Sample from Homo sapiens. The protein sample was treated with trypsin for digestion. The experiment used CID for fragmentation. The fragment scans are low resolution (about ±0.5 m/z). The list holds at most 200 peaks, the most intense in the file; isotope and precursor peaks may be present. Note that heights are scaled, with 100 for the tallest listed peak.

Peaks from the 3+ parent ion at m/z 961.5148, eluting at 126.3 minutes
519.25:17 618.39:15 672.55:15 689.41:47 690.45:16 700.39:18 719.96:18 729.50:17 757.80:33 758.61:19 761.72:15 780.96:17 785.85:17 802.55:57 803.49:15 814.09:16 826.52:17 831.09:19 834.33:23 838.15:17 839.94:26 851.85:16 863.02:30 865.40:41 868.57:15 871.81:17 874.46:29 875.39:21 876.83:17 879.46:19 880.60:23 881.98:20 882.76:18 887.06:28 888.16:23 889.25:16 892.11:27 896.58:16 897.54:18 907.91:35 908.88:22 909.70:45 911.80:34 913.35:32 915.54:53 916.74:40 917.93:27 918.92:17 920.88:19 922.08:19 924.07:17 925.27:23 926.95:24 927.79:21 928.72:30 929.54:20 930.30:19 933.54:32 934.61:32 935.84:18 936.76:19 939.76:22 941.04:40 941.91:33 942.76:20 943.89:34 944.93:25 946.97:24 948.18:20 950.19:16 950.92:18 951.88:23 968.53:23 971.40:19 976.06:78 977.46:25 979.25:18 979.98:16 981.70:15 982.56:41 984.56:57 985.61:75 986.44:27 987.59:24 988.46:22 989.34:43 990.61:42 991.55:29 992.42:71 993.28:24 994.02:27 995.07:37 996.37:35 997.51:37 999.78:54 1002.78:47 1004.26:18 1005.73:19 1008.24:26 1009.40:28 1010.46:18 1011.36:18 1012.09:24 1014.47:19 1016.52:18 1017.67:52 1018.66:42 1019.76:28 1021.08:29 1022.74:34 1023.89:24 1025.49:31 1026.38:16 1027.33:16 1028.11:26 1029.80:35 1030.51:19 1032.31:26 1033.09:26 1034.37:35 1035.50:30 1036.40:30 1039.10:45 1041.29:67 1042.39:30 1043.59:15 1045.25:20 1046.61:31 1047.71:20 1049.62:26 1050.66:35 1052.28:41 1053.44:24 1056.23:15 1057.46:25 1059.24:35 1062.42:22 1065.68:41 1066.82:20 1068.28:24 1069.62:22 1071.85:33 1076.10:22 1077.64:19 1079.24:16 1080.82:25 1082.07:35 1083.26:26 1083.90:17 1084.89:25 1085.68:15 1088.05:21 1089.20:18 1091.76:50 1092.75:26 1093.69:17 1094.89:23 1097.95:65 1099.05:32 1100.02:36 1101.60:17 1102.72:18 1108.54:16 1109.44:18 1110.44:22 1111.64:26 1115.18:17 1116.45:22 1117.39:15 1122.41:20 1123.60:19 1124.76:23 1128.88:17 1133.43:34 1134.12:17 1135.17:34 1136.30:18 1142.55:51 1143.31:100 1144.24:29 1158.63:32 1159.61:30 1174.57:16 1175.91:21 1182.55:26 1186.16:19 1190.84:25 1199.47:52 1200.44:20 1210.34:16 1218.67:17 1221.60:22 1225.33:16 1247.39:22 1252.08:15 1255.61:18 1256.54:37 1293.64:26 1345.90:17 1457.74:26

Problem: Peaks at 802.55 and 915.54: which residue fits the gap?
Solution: The gap comes to 112.99. The residue that fits is leucine or isoleucine (L/I), residue mass 113.08.

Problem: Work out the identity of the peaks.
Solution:
* 519.25 = y5
* 618.39 = y6 +V
* 689.41 = y7 +A
* 802.55 = y8 +I
* 915.54 = y9 +L
* 757.80 = y15 2+
* 814.09 = y16 2+ +L
* 985.61 = y19 2+ +LET
* 1142.55 = y22 2+ +TNV
* 1199.47 = y23 2+ +L
* 700.39 = b6
* 1256.54 = b11
* 984.56 = b18 2+
* 1041.29 = b19 2+ +L
* 1097.95 = b20 2+ +I
* 1133.43 = b21 2+ +A
* 690.45 = y7 iso1
* 803.49 = y8 iso1

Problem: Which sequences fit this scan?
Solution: DEQLLTNVLETLRGDGNVLIAVDTAGR (confident)

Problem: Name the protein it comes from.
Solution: Cleavage and polyadenylation specificity factor subunit 2 (CPSF2, Q9P2I0), residues 216 to 242.